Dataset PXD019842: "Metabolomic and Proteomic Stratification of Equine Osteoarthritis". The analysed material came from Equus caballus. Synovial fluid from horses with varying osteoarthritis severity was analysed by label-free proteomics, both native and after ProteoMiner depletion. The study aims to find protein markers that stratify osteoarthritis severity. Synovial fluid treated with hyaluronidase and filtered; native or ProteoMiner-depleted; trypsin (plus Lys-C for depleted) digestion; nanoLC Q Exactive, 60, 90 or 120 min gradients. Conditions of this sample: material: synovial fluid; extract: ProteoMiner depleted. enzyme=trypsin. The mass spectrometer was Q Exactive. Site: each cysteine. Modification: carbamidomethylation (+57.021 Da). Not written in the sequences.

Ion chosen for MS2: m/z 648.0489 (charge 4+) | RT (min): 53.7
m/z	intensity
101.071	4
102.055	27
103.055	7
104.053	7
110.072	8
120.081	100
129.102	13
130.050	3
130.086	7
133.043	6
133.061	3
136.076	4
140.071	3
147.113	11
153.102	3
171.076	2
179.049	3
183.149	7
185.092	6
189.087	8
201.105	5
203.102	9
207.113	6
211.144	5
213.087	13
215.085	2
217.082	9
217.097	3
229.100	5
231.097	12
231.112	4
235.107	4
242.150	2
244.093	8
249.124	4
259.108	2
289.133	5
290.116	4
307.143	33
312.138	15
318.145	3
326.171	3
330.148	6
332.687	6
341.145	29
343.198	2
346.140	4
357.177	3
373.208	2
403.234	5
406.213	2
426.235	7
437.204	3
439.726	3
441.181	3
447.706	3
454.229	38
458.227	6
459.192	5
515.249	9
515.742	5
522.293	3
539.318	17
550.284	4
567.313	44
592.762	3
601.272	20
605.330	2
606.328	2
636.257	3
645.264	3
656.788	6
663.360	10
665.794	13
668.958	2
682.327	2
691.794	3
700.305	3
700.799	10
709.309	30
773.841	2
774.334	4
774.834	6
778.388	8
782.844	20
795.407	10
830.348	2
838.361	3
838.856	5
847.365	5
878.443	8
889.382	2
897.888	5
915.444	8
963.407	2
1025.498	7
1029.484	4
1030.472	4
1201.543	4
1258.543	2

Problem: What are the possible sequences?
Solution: LPDQLPMTEFSEGDNHDRTVCK
Probability correct: 98%
Other candidates: nothing close

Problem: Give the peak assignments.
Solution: 147.113 (y1), 307.143 (y2), 406.213 (y3), 663.360 (y5), 778.388 (y6), 915.444 (y7), 458.227 (y7^2+), 1029.484 (y8), 515.249 (y8^2+), 1201.543 (y10), 601.272 (y10^2+), 665.794 (y11^2+), 709.309 (y12^2+), 782.844 (y13^2+), 847.365 (y14^2+), 897.888 (y15^2+), 963.407 (y16^2+), 211.144 (b2), 326.171 (b3), 454.229 (b4), 567.313 (b5), 795.407 (b7), 1025.498 (b9), 129.102 (y1-H2O), 130.086 (y1-NH3), 289.133 (y2-H2O), 290.116 (y2-NH3), 592.762 (y10-NH3^2+), 656.788 (y11-H2O^2+), 700.305 (y12-H2O^2+), 700.799 (y12-NH3^2+), 773.841 (y13-H2O^2+), 774.334 (y13-NH3^2+), 838.361 (y14-H2O^2+), 838.856 (y14-NH3^2+), 889.382 (y15-NH3^2+), 437.204 (b4-NH3), 550.284 (b5-NH3), 878.443 (b8-H2O), 183.149 (a2), 426.235 (a4), 539.318 (a5), 185.092 (PD-CO internal), 189.087 (SE-CO internal), 201.105 (PM-CO internal), 203.102 (TE-CO internal), 207.113 (FS-CO internal), 213.087 (PD internal), 217.082 (SE internal), 217.097 (FS-H2O internal), 229.100 (PM internal), 231.097 (TE internal), 235.107 (FS internal), 242.150 (QL internal), 244.093 (DQ internal), 312.138 (PMT-H2O internal), 330.148 (PMT internal), 341.145 (PDQ internal), 357.177 (DQL internal), 459.192 (PMTE internal), 682.327 (PDQLPM internal), 101.071 (Imm-Q), 102.055 (Imm-E), 104.053 (Imm-M), 110.072 (Imm-H), 120.081 (Imm-F), 133.043 (Imm-C(cam)), 774.834 (y13-NH3^2+ M+1)